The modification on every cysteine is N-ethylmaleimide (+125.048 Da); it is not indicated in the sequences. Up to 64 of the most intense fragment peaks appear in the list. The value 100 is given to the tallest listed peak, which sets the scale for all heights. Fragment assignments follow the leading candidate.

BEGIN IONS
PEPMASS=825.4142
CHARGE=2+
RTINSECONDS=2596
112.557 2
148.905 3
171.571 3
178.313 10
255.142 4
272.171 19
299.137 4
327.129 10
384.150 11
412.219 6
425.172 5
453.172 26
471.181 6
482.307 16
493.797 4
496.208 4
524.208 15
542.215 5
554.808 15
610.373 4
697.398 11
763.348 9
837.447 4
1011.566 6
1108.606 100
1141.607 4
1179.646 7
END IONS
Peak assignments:
272.171 → y2
482.307 → y4
697.398 → y6
1108.606 → y10
554.808 → y10^2
1179.646 → y11
327.129 → b4
384.150 → b5
471.181 → b6
542.215 → b7
255.142 → y2-NH3
453.172 → b6-H2O
524.208 → b7-H2O
299.137 → a4
412.219 → internal PSVQ
Candidate peptides:
1) (-17.03)-QTGGGSAPSVQSQPIPR (99%)
Formula: C69H112N22O25; Explained intensity: 82%; Bonds covered: 7 of 16; Stretches of unproven order: Q1-G4, P8-Q11, S12-Q13, P14-I15, P16-R17

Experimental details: The study covers Yarrowia lipolytica and Rhodotorula toruloides. Sample details: strain: IFO0880; material: cells; method: label-free data-dependent acquisition, Orbitrap Fusion Lumos. The proteins had been digested by trypsin. Tandem mass spectra were obtained by HCD.